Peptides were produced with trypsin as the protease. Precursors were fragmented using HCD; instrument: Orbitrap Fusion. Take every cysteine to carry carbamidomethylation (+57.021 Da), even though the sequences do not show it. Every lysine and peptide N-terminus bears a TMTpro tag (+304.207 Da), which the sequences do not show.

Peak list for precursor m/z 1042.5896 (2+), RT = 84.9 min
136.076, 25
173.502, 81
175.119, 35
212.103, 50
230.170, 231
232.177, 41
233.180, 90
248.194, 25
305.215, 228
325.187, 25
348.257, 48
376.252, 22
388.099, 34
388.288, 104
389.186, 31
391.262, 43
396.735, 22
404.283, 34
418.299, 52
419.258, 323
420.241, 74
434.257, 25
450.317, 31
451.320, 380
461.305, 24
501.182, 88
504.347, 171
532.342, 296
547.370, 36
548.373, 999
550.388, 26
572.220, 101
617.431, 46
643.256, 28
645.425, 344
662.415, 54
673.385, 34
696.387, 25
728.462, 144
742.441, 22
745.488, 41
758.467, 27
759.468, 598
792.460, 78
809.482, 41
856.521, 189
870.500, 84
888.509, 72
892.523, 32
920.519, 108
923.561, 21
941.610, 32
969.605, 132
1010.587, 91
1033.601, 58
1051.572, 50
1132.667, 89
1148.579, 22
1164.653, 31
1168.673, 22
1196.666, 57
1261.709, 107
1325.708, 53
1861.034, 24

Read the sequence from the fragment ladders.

The precursor appears at m/z 1042.5896 with charge 2+; its neutral mass is 2083.165 Da.

For the y series, read from the C-terminus and start from water plus a proton (19.018):
y1 451.320: +432.302 = K(+304.21)
y2 548.373: +97.053 = P
y3 662.415: +114.042 = N
y4 759.468: +97.053 = P
y5 888.509: +129.041 = E
y6 1051.572: +163.063 = Y
y7 1164.653: +113.081 = L/I
Last y -> MH+ (whole peptide): 919.52 = a gap, not read here

b ladder, starting at 1.007 for a proton, read from the N-terminus:
b1 419.258: +418.251 = N with the terminal +304.21
b2 532.342: +113.084 = L/I
b3 645.425: +113.083 = L/I
b4 792.460: +147.035 = M(+15.99)
b5 920.519: +128.059 = Q
b6 1033.601: +113.082 = L/I
b7 1196.666: +163.065 = Y
b8 1325.708: +129.042 = E

Record: peptide NILM(+15.99)QLYEPNPK, matched; mass 2083.163 Da, calculated. The mass differences alone cannot distinguish L from I.

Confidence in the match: 0.99
What each peak is:
136.076  immonium Y
212.103  internal PN
305.215  intact tag
389.186  internal LM(+15.99)Q
391.262  a1
419.258  b1
451.320  y1
504.347  a2
532.342  b2
548.373  y2
617.431  a3
645.425  b3
662.415  y3
728.462  b4-CH4SO
742.441  y4-NH3
759.468  y4
792.460  b4
856.521  b5-CH4SO
870.500  y5-H2O
888.509  y5
892.523  a5
920.519  b5
969.605  b6-CH4SO
1010.587  precursor-CH4SO(2+)
1033.601  b6
1051.572  y6
1132.667  b7-CH4SO
1164.653  y7
1168.673  a7
1196.666  b7
1261.709  b8-CH4SO
1325.708  b8